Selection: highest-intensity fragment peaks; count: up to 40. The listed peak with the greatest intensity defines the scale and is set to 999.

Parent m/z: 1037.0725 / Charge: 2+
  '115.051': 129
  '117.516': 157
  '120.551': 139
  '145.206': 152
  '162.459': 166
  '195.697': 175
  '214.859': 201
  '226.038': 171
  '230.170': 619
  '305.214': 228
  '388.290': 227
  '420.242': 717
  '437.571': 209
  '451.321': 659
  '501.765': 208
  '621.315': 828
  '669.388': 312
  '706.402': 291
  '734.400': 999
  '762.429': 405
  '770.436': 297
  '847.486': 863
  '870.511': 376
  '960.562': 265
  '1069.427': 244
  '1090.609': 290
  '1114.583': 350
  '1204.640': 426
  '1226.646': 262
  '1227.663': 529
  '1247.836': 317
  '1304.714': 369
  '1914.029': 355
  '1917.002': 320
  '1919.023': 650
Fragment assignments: 451.321 (y1) | 669.388 (y2) | 770.436 (y3) | 1226.646 (y7) | 420.242 (b1) | 621.315 (b3) | 734.400 (b4) | 847.486 (b5) | 960.562 (b6) | 1204.640 (b8) | 706.402 (a4) | 305.214 (whole tag)
Best hit: (+304.21)-DSNLLLEDVTW(+31.99)K(+304.21)
ID confidence: high
PTMs: a TMTpro tag on the N-terminus, dioxidation on W11 and a TMTpro tag on K12 | Elemental formula: C80[13C]14H151N17[15N]4O30 | Backbone bonds with an ion: 9 of 11 | Measured neutral mass: 2072.130 Da | Residues the ladder does not order: S2-N3, E7-D8

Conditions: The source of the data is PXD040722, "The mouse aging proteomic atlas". The sample was prepared from Mus musculus. Sample conditions: strain: C57BL/6J; genotype: wild type; mixed in run: ages 6, 15, 24 and 30 months. The peptides come from proteins digested with trypsin. Spectra were acquired on Orbitrap Fusion Lumos.